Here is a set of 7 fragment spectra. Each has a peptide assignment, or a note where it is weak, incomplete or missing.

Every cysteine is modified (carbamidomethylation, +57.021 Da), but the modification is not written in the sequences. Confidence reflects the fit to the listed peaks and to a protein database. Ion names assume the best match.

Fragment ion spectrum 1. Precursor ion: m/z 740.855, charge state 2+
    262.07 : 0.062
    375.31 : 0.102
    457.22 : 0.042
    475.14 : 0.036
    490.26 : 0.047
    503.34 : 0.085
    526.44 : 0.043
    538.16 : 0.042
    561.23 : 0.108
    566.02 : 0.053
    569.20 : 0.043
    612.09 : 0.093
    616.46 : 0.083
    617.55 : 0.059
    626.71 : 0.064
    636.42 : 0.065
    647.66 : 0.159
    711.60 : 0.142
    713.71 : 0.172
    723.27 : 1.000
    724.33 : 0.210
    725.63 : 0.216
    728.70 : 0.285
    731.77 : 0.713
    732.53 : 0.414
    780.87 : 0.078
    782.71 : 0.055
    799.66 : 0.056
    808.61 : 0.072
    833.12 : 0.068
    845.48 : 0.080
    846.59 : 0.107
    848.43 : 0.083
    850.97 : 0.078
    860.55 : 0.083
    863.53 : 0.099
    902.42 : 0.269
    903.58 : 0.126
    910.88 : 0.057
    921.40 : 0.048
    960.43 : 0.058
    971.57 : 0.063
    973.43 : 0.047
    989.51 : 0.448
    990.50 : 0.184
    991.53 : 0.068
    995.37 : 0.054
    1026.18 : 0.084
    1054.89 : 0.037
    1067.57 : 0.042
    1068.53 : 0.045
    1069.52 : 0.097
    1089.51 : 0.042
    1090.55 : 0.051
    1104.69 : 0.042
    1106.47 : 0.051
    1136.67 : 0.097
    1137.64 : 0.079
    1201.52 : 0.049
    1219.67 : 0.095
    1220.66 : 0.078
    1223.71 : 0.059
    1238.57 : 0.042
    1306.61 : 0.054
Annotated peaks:
262.07 → y2 +SR
375.31 → y3 +I
503.34 → y4 +Q
616.46 → y5 +L
845.48 → y7 +ND
902.42 → y8 +G
989.51 → y9 +S
1136.67 → y10 +F
1223.71 → y11 +S
636.42 → b7
1106.47 → b11
1219.67 → b12 +I
1306.61 → b13 +S
971.57 → y9-H2O
561.23 → b6-H2O
848.43 → b9-NH3
960.43 → b10-H2O
1089.51 → b11-NH3
1201.52 → b12-H2O
731.77 → p-H2O²⁺
903.58 → y8 M+1
990.50 → y9 M+1
1137.64 → y10 M+1
1220.66 → b12 M+1
Possible peptides:
* GEASFSGNDLQISR | confident

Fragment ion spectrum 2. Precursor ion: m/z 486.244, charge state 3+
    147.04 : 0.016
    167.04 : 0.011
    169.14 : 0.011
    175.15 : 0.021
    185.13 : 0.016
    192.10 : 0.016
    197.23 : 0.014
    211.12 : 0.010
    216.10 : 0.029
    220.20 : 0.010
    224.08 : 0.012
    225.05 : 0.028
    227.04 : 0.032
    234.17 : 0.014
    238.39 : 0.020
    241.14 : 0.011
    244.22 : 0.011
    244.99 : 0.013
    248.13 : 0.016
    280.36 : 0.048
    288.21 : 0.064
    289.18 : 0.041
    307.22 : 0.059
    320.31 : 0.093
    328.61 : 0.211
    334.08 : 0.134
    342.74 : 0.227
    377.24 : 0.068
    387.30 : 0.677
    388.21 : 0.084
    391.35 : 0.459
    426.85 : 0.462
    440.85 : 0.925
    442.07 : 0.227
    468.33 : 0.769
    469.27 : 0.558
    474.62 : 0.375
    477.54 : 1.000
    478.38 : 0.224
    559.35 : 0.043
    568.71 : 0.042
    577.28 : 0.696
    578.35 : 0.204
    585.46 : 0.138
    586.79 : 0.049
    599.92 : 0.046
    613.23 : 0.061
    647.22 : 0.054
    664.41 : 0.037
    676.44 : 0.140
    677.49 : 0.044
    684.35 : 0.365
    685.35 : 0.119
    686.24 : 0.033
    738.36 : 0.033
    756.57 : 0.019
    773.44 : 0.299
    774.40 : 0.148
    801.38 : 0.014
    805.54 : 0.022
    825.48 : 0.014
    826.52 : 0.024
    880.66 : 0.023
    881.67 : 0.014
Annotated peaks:
577.28 → y5
676.44 → y6 +V
773.44 → y7 +P
387.30 → y7²⁺
684.35 → b6
342.74 → b6²⁺
391.35 → b7²⁺ +P
440.85 → b8²⁺ +V
568.71 → b10²⁺ +QQ
559.35 → y5-H2O
288.21 → b3-H2O
334.08 → b6-H2O²⁺ or b6-NH3²⁺
578.35 → y5 M+1
677.49 → y6 M+1
685.35 → b6 M+1
774.40 → y7 M+1
Possible peptides:
* APHSQYPVQQSSK | confident

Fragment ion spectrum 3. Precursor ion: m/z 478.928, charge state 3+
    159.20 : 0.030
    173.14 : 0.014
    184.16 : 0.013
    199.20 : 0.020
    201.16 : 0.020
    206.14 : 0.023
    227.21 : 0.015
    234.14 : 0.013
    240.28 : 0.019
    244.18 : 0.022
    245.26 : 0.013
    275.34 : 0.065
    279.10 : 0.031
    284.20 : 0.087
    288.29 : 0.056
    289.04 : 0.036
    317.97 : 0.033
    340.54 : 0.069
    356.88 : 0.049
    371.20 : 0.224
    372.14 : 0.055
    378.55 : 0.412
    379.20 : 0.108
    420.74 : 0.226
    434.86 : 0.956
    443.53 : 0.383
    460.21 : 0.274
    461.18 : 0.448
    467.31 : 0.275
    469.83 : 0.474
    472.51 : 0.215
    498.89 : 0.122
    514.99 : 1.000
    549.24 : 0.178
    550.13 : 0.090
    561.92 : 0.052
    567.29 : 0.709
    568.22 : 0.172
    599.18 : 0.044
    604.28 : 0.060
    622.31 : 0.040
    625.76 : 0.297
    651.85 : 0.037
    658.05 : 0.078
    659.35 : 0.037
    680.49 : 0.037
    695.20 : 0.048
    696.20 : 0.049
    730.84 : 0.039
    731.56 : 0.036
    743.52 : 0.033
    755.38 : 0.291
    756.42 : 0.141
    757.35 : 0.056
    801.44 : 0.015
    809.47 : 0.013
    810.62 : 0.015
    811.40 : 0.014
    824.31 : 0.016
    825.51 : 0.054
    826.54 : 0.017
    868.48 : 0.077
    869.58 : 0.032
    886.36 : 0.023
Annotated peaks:
549.24 → y5
340.54 → y6²⁺ +M
434.86 → y8²⁺ +ST
567.29 → b5
284.20 → b5²⁺
755.38 → b7 +ST
378.55 → b7²⁺
886.36 → b8 +M
443.53 → b8²⁺
199.20 → a2
568.22 → b5 M+1
756.42 → b7 M+1
Possible peptides:
* [Acetyl]-ALLLNSTMTVAMK | likely

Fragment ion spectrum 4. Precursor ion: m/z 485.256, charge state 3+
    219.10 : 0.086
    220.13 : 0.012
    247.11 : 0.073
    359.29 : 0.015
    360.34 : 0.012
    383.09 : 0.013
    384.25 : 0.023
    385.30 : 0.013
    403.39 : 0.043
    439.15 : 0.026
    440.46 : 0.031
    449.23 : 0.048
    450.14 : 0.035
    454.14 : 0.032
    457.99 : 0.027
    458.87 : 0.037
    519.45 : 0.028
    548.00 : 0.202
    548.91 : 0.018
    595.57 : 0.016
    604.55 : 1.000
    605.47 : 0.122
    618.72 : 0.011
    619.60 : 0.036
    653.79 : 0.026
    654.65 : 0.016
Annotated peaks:
454.14 → y10²⁺
247.11 → b2 +FV
548.00 → b11²⁺
219.10 → a2
604.55 → y6 or y13²⁺
Possible peptides:
* FVFPGGGTSFPGGVK | likely

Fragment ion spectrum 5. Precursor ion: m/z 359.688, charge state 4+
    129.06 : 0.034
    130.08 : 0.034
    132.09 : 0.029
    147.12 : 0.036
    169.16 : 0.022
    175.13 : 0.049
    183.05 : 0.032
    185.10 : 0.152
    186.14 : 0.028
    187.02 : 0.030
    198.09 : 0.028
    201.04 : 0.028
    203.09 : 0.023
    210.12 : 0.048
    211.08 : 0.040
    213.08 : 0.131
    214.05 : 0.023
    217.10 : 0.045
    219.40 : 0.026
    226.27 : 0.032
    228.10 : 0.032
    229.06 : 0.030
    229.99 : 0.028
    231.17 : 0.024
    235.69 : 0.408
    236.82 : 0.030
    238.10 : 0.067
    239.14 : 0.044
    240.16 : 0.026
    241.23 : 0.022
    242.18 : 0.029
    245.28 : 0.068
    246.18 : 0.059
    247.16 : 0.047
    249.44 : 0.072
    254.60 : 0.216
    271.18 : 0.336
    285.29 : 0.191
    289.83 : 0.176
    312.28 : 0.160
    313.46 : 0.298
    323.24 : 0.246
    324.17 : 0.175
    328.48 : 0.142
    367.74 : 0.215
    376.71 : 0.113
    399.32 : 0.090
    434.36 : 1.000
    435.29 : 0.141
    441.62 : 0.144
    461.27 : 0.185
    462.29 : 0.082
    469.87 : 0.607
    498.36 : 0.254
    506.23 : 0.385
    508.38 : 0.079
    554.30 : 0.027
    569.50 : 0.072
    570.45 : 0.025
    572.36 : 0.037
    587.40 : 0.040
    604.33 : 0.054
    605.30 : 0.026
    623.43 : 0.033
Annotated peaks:
175.13 → y1 +R
312.28 → y2 +H
508.38 → y4 +PV
623.43 → y5 +D
376.71 → y6²⁺ +E
434.36 → y7²⁺ +D
469.87 → y8²⁺ +A
399.32 → b3 +IRE
498.36 → b4 +V
569.50 → b5 +A
285.29 → b5²⁺
570.45 → b5 M+1
Possible peptides:
* IREVADEDPVHR | confident

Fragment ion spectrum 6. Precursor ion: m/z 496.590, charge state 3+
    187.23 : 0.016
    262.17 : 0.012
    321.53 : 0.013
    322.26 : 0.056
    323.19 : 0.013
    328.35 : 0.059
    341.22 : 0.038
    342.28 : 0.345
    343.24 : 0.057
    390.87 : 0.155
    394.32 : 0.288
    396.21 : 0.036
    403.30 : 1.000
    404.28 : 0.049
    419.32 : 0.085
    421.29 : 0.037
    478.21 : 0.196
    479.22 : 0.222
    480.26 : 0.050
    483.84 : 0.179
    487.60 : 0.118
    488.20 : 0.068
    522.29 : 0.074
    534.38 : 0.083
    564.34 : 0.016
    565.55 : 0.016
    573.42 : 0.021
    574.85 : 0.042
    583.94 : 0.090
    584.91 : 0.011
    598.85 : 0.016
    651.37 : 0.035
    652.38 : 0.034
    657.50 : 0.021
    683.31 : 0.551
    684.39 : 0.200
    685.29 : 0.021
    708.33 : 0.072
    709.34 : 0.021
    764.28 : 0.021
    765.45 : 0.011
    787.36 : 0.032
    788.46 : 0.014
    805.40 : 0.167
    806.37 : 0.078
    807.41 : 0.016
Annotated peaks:
322.26 → y2 +FR
421.29 → y3 +V
522.29 → y4 +T
651.37 → y5 +E
708.33 → y6 +G
805.40 → y7 +P
403.30 → y7²⁺
573.42 → y10²⁺ +PGW
683.31 → b5
342.28 → b5²⁺
390.87 → b6²⁺ +P
419.32 → b7²⁺ +G
483.84 → b8²⁺ +E
534.38 → b9²⁺ +T
583.94 → b10²⁺ +V
787.36 → y7-H2O
394.32 → y7-H2O²⁺
479.22 → b4-H2O
574.85 → b10-H2O²⁺
684.39 → b5 M+1
709.34 → y6 M+1
788.46 → y7-H2O M+1
806.37 → y7 M+1
Possible peptides:
* RWPGWPGETVFR | confident

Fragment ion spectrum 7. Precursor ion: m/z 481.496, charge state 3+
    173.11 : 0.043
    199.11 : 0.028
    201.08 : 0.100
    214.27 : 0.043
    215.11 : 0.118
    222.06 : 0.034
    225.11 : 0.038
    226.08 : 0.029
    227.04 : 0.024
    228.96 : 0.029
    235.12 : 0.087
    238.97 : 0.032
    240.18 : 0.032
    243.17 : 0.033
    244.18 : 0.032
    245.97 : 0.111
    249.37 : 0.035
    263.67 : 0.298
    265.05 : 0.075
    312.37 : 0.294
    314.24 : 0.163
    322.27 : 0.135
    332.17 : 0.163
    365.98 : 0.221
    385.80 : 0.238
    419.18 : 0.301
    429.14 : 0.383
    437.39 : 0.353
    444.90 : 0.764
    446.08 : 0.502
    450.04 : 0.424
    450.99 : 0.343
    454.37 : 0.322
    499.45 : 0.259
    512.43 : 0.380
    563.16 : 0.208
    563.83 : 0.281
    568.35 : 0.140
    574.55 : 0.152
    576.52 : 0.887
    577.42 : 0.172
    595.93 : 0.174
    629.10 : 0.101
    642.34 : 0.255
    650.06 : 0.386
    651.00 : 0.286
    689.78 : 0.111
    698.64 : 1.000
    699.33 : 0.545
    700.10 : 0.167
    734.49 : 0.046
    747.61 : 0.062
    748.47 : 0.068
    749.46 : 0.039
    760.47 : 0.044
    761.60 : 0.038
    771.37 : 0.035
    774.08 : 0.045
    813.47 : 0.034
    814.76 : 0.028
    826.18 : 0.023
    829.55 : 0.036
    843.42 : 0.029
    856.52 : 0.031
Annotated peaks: none
Possible peptides: unassigned

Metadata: Sample from Arabidopsis thaliana. Enzyme: trypsin. MS used: LTQ Orbitrap Velos. Fragment m/z values are accurate only to about 0.5.